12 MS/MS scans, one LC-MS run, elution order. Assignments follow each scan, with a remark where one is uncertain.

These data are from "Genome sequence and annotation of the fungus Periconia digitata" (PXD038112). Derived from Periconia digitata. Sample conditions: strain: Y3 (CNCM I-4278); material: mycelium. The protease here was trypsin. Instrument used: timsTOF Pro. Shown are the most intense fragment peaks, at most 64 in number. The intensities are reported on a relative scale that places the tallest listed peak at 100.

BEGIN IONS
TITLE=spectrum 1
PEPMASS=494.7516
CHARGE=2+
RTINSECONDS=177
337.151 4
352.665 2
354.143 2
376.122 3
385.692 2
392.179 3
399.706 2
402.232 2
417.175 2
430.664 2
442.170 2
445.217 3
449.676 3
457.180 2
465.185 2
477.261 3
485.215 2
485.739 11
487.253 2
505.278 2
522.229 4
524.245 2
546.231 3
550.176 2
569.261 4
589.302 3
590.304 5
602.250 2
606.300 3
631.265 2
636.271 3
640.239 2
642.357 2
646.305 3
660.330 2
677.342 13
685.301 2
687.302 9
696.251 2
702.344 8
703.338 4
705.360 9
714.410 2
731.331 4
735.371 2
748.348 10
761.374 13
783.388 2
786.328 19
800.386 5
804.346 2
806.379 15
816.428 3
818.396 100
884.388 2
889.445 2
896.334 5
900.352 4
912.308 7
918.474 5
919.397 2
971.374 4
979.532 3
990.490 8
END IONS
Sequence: GLGGNTSPSAK
Assignment confidence: 50%
Fragment assignments:
402.232	y(4)
590.304	y(6)
761.374	y(8)
818.396	y(9)
800.386	y(9)-H2O
569.261	b(7)-H2O

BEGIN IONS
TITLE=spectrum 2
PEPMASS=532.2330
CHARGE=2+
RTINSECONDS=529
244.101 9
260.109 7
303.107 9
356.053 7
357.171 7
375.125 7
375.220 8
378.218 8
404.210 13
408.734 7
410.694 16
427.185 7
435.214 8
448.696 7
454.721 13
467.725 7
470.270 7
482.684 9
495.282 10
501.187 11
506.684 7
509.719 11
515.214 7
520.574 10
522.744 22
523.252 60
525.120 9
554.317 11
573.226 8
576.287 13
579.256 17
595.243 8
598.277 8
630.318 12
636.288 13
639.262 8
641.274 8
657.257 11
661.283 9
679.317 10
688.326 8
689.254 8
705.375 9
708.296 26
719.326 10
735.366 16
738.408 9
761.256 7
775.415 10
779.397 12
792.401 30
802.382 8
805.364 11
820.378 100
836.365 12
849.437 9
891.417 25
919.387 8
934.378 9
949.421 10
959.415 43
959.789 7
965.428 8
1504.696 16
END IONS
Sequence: NEDQMAVEK
Assignment confidence: 35%
Fragment assignments:
375.220	y(3)
820.378	y(7)
410.694	y(7)++
949.421	y(8)
689.254	b(6)
688.326	y(6)-NH3

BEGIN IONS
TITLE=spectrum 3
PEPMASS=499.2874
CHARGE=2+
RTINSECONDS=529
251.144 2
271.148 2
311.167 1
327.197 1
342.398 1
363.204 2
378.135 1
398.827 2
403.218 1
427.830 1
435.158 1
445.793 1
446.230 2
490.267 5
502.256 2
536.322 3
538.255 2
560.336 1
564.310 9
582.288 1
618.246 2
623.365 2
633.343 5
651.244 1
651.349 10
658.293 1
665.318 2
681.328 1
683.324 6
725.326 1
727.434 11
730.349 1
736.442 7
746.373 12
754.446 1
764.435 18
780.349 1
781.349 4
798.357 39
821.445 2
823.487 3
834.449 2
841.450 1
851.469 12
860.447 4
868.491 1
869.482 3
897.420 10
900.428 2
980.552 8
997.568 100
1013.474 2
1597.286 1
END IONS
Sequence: NRPPVSLSK
Assignment confidence: 98%
Matched intensity: 56% | From protein: Large ribosomal subunit protein uL15/eL18 domain-containing protein (PDIGIT_LOCUS7644, A0A9W4UDU9)
Fragment assignments:
727.434	y(7)
271.148	b(2)
564.310	b(5)
651.349	b(6)
764.435	b(7)
851.469	b(8)
633.343	b(6)-H2O
834.449	b(8)-NH3
536.322	a(5)
736.442	a(7)
997.568	precursor

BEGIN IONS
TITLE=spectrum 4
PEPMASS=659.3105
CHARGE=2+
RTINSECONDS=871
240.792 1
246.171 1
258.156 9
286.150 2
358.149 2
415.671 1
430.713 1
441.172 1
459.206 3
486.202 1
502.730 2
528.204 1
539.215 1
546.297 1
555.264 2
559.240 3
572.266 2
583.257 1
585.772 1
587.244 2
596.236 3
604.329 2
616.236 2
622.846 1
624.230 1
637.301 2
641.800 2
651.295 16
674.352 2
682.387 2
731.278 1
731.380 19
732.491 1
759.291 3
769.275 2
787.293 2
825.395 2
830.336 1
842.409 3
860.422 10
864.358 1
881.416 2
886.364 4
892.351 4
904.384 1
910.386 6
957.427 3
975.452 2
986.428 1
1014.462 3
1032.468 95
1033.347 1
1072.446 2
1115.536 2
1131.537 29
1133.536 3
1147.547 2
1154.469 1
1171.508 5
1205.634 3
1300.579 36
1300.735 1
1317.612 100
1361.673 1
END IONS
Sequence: WVGDEGAGHYVK
Assignment confidence: 99%
Matched intensity: 68% | From protein: 6-phosphogluconate dehydrogenase, decarboxylating (PDIGIT_LOCUS8259, A0A9W4XRT0)
Fragment assignments:
546.297	y(4)
674.352	y(6)
731.380	y(7)
860.422	y(8)
430.713	y(8)++
975.452	y(9)
1032.468	y(10)
1131.537	y(11)
286.150	b(2)
587.244	b(5)
1072.446	b(10)
1171.508	b(11)
842.409	y(8)-H2O
957.427	y(9)-H2O
1014.462	y(10)-H2O
258.156	a(2)
1317.612	precursor
358.149	int GHY

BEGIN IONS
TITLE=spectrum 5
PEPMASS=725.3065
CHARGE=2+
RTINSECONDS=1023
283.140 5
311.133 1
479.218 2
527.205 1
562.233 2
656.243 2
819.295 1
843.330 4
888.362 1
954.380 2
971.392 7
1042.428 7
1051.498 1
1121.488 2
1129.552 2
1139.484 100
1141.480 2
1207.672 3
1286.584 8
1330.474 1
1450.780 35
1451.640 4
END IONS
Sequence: YFPAQDDEYSSK
Assignment confidence: 90%
Matched intensity: 67% | From protein: PCI domain-containing protein (PDIGIT_LOCUS8033, A0A9W4UEI1)
Fragment assignments:
843.330	y(7)
971.392	y(8)
1042.428	y(9)
1139.484	y(10)
311.133	b(2)
954.380	y(8)-NH3
1121.488	y(10)-H2O
283.140	a(2)
527.205	int PAQDD

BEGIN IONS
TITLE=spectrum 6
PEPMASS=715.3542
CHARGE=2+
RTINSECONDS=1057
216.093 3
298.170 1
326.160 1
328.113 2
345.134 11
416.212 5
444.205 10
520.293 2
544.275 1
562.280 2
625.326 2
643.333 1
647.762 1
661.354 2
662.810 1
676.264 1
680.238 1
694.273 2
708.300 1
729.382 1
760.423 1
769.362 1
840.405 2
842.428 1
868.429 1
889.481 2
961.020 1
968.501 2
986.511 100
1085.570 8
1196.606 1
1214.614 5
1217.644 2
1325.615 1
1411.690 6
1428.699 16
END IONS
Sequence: SQEVPEVVAESQK
Assignment confidence: 99%
Matched intensity: 78% | From protein: AMP-activated protein kinase glycogen-binding domain-containing protein (PDIGIT_LOCUS15635, A0A9W4USU9)
Fragment assignments:
562.280	y(5)
661.354	y(6)
760.423	y(7)
986.511	y(9)
1085.570	y(10)
1214.614	y(11)
216.093	b(2)
345.134	b(3)
444.205	b(4)
769.362	b(7)
868.429	b(8)
544.275	y(5)-H2O
643.333	y(6)-H2O
968.501	y(9)-H2O
1196.606	y(11)-H2O
328.113	b(3)-NH3
416.212	a(4)

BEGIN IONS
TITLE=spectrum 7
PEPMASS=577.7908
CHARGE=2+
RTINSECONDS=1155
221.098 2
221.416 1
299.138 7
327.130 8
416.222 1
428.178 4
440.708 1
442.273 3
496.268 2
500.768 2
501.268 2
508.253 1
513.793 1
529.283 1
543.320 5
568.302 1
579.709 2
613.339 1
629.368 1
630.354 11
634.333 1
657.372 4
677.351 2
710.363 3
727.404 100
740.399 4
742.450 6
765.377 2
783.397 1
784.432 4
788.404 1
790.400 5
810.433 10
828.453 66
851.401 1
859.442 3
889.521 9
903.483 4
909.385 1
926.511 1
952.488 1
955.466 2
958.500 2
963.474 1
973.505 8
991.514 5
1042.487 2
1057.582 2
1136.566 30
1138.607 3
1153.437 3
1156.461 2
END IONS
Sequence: YYTPSTPIGR
Assignment confidence: 99%
Matched intensity: 65% | From protein: asparaginase (PDIGIT_LOCUS1742, A0A9W4U5G2)
Fragment assignments:
442.273	y(4)
543.320	y(5)
630.354	y(6)
727.404	y(7)
828.453	y(8)
991.514	y(9)
327.130	b(2)
428.178	b(3)
810.433	y(8)-H2O
973.505	y(9)-H2O
299.138	a(2)

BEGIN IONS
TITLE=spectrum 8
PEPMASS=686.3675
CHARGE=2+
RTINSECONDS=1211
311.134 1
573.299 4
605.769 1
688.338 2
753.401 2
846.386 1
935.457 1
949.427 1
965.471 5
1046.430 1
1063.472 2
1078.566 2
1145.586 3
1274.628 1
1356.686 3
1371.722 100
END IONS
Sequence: SNRPLANPDLFK
Assignment confidence: 75%
Fragment assignments:
753.401	b(7)
965.471	b(9)
1078.566	b(10)

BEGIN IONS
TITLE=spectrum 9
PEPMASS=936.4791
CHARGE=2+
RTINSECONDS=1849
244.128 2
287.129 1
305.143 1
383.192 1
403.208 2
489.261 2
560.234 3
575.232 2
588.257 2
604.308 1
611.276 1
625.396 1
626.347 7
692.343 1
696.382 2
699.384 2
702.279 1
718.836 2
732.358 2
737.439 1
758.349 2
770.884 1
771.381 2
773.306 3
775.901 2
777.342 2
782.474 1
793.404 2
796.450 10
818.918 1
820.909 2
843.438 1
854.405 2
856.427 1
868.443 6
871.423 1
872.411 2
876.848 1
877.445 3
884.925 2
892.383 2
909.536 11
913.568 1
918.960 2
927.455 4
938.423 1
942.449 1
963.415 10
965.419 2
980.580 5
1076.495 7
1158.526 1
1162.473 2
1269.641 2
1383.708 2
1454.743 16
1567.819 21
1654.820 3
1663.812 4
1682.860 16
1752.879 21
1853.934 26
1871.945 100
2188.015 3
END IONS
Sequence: TADKPLAVIAC[Carbamidomethyl]ENAINAT
Assignment confidence: 99%
Matched intensity: 75% | From protein: Mannitol-1-phosphate 5-dehydrogenase (PDIGIT_LOCUS10693, A0A9W4XR37)
Fragment assignments:
305.143	y(3)
489.261	y(5)
732.358	y(7)
892.383	y(8)
963.415	y(9)
1076.495	y(10)
626.347	b(6)
796.450	b(8)
909.536	b(9)
980.580	b(10)
1269.641	b(12)
1383.708	b(13)
692.343	b(13)++
1454.743	b(14)
1567.819	b(15)
1752.879	b(17)
287.129	y(3)-H2O
1158.526	y(11)-NH3
1682.860	y(16)-NH3
877.445	y(17)-NH3++
775.901	b(15)-NH3++
1663.812	b(16)-H2O
868.443	b(17)-NH3++
927.455	precursor-H2O++
1871.945	precursor
244.128	int DK

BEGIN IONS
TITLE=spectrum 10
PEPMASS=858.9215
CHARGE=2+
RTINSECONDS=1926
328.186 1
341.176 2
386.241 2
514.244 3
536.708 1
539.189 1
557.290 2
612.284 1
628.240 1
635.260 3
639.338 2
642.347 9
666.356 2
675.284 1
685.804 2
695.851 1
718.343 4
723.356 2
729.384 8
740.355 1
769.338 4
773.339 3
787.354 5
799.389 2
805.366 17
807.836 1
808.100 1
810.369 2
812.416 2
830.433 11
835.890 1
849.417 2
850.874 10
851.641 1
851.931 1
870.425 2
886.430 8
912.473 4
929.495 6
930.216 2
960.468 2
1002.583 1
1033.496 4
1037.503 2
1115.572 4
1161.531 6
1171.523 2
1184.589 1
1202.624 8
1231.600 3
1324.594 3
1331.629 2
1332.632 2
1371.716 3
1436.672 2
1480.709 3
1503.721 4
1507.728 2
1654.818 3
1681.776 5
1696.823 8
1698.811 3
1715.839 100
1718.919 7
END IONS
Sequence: VIDGESWVTSPADIAR with an M+1 precursor
Assignment confidence: 99%
Matched intensity: 58% | From protein: threonine--tRNA ligase (PDIGIT_LOCUS12153, A0A9W4UN39)
Fragment assignments:
642.347	y(6)
729.384	y(7)
830.433	y(8)
929.495	y(9)
1115.572	y(10)
1202.624	y(11)
1331.629	y(12)
1503.721	y(14)
328.186	b(3)
514.244	b(5)
787.354	b(7)
886.430	b(8)
812.416	y(8)-H2O
912.473	y(9)-NH3
1184.589	y(11)-H2O
769.338	b(7)-H2O
849.417	precursor-H2O++
1715.839	precursor
1332.632	y(12) isotope

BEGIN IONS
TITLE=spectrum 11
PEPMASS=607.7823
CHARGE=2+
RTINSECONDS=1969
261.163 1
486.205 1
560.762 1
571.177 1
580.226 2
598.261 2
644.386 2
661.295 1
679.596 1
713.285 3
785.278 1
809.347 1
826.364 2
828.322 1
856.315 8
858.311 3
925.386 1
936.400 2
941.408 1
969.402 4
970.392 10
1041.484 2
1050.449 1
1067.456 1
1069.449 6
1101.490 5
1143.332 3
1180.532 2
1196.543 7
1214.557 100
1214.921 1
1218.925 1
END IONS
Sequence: LFEQVDALVK, carrying an iron(III) ion in place of three protons (+52.911 Da) at an undetermined site
Assignment confidence: 40%
Fragment assignments:
1101.490	y(9)
261.163	b(2)
571.177	b(4)
785.278	b(6)
856.315	b(7)
969.402	b(8)
1050.449	b(9)-H2O
828.322	a(7)
941.408	a(8)

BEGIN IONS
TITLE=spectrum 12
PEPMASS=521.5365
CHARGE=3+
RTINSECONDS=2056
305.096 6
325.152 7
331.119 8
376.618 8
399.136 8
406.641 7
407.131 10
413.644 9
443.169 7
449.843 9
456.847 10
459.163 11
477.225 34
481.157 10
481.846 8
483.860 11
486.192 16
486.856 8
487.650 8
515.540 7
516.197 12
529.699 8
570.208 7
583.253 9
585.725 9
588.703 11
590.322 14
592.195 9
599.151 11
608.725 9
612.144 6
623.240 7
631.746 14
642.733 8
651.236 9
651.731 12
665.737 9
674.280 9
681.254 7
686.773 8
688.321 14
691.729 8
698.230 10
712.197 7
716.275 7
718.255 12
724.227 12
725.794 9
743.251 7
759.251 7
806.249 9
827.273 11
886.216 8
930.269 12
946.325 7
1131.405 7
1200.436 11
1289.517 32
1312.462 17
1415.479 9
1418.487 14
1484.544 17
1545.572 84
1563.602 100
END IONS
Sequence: DGTTMLWDLNESK + an iron(III) ion in place of three protons (+52.911 Da) (site open)
Assignment confidence: 35%
Fragment assignments:
477.225	y(4)
590.322	y(5)
1289.517	y(10)
1200.436	b(10)
585.725	y(9)-H2O++
686.773	y(11)-H2O++
1312.462	b(11)-NH3
515.540	precursor-H2O+++